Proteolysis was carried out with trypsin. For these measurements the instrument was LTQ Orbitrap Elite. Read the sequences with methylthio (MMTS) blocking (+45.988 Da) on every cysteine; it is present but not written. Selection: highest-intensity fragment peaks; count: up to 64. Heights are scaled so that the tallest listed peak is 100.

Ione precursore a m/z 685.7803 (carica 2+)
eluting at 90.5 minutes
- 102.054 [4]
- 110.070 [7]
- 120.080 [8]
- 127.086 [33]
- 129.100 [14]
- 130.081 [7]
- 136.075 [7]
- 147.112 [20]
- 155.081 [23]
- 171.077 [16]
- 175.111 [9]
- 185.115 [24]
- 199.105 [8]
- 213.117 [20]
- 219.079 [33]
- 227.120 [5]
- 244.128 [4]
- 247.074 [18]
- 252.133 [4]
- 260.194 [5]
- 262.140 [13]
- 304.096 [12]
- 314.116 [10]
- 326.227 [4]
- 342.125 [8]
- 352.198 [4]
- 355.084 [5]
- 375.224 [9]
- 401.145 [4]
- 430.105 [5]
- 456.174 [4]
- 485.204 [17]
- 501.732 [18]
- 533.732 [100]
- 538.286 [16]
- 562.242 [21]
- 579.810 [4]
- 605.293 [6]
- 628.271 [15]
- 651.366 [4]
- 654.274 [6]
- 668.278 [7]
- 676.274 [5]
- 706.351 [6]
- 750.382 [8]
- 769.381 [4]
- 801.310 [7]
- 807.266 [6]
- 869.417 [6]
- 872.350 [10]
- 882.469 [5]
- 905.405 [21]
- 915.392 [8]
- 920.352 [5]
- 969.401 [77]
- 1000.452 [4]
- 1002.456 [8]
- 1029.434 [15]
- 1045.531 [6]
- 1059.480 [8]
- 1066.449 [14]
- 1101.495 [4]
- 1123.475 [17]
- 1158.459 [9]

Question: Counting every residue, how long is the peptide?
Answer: Length: 11 residues.

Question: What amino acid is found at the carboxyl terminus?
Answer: Lysine, symbol K.

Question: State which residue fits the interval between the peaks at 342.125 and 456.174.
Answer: Subtraction gives 114.049, which matches the residue mass of asparagine (N) (114.043).

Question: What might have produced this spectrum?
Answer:
* DPENDCIYLDK, probability 0.99

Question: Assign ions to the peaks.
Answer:
102.054 imm. E
129.100 y(1)-H2O
136.075 imm. Y
147.112 y(1)
244.128 y(2)-H2O
262.140 y(2)
342.125 b(3)
375.224 y(3)
456.174 b(4)
538.286 y(4)
628.271 y(10)^2
651.366 y(5)
915.392 y(7)
1029.434 y(8)
1158.459 y(9)

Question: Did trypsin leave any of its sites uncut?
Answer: None present.

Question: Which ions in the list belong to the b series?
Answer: b3 and b4.

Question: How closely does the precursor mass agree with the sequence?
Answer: -5.1 ppm, based on a calculated m/z of 685.7838.